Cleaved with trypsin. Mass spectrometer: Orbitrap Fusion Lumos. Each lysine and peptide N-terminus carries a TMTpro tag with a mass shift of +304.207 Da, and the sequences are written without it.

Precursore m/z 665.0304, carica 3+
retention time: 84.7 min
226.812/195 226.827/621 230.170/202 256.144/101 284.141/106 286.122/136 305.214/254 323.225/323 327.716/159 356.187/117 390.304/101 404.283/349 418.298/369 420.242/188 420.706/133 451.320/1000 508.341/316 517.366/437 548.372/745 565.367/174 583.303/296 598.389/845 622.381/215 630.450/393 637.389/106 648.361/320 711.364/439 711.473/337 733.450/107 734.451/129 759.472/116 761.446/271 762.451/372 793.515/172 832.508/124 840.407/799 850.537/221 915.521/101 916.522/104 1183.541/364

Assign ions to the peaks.
ion	m/z
y1	451.320
y2	598.389
y3	711.473
b1	420.242
b2	583.303
b3	711.364
b4	840.407
b7	1183.541
y4-NH3	793.515
intact tag	305.214

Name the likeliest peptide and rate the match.
DYQEIDDVLFK, confident

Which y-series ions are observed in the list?
y1, y2 and y3.

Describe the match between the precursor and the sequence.
The calculated m/z comes out at 665.0306, for an error of -0.4 ppm.

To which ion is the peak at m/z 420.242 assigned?
That's b1 at m/z 420.242, in other words the first residue (D), charge 1+.